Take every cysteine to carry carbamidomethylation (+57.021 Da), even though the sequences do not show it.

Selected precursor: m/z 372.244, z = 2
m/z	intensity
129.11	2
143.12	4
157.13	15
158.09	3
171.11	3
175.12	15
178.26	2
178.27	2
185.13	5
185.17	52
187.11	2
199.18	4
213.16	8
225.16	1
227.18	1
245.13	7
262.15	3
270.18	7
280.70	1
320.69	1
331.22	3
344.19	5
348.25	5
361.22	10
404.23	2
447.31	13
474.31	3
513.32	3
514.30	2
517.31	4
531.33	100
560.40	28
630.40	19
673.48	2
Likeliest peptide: LVGIVSR - 99%
Modified residues: none
Formula: C33H62N10O9
Calculated mass: 742.4701 Da
Matched intensity: 73%
Bond coverage: 6 of 6
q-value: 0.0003
Source protein: Hypothetical conserved protein (RHE_PF00490, Q2JYF6)
Residues: 128-134
Precursor neutral mass: 742.473 Da
Fragment matches: 175.12 -> y1, 262.15 -> y2, 361.22 -> y3, 474.31 -> y4, 531.33 -> y5, 630.40 -> y6, 213.16 -> b2, 270.18 -> b3, 158.09 -> y1-NH3, 245.13 -> y2-NH3, 344.19 -> y3-NH3, 513.32 -> y5-H2O, 514.30 -> y5-NH3, 185.17 -> a2, 143.12 -> int GI-CO, 171.11 -> int GI, 187.11 -> int VS

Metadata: Source organism: Rhizobium etli CFN 42. The sample: strain: CFN42; material: bacteroids from root nodules; setting: symbiosis with Phaseolus vulgaris; time: 18 days post-inoculation. Digestion: trypsin. How were the spectra acquired? On LTQ, using HCD.